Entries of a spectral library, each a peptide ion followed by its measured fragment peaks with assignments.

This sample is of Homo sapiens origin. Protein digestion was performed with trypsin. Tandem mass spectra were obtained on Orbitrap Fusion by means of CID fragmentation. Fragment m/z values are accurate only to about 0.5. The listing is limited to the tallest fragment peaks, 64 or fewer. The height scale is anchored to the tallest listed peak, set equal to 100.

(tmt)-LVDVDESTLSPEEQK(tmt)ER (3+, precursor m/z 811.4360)
376.38;13 | 410.99;31 | 442.53;9 | 460.04;21 | 528.49;9 | 557.40;29 b3 | 572.80;19 y7++ | 616.46;12 y8++
618.24;9 | 619.35;31 | 620.43;9 | 635.60;67 | 656.35;9 b4 | 672.95;11 y9++ | 684.88;20 | 689.21;8
690.38;14 | 704.07;8 | 718.37;44 | 719.42;13 | 741.64;23 | 758.01;16 b12++ or y11-H2O++ | 766.89;23 y11++ | 770.02;9
771.39;33 b5 | 772.62;13 | 775.94;42 | 779.19;34 | 780.99;13 | 784.68;16 | 790.24;33 | 793.62;28
796.35;22 | 797.22;11 | 798.35;16 | 799.58;20 | 801.25;9 | 820.42;8 | 831.53;36 y12++ | 836.31;11
849.87;9 | 857.76;97 | 872.05;21 | 894.09;10 | 900.24;13 | 907.45;20 | 938.73;41 y14++ | 950.25;11
951.25;8 | 986.48;19 | 987.69;17 | 995.57;9 | 1028.29;12 | 1037.42;12 | 1045.53;23 y16++ | 1101.83;23
1129.48;59 b16++ | 1137.18;54 | 1138.24;100 | 1139.61;25 | 1144.29;23 | 1145.44;13 | 1162.39;11 | 1231.37;14
Estimated probability: 0.99